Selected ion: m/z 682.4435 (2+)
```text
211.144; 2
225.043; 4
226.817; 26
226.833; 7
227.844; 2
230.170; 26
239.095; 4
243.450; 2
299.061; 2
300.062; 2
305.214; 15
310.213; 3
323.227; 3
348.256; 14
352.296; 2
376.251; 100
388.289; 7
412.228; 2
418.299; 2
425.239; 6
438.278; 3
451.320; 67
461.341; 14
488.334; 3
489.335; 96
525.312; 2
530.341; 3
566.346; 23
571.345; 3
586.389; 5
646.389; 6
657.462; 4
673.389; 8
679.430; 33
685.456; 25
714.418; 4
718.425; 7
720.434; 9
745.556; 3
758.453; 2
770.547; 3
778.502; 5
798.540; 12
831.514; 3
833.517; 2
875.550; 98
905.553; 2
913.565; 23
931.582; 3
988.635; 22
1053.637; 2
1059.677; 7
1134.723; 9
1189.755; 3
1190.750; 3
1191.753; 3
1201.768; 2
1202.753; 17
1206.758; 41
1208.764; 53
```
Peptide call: (tmtpro)-ALPVLDK(tmtpro), probability 99%
Molecular formula: C51[13C]14H112N10[15N]4O16
Calculated monoisotopic mass: 1362.8732 Da
Matched intensity: 67%
Backbone bonds with an ion: 6 of 6
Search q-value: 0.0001
Observed mass: 1362.872 Da
Stretches of unproven order: none
Peaks accounted for:
211.144: internal-LP
305.214: whole tag
310.213: internal-LPV
348.256: a1
376.251: b1
425.239: internal-PVLD
438.278: y5 2+
451.320: y1
461.341: a2
489.335: b2
566.346: y2
586.389: b3
657.462: a4
679.430: y3
685.456: b4
770.547: a5
778.502: y4
798.540: b5
875.550: y5
913.565: b6
988.635: y6

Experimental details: Protease used: trypsin. Tandem mass spectra were obtained on Orbitrap Fusion Lumos.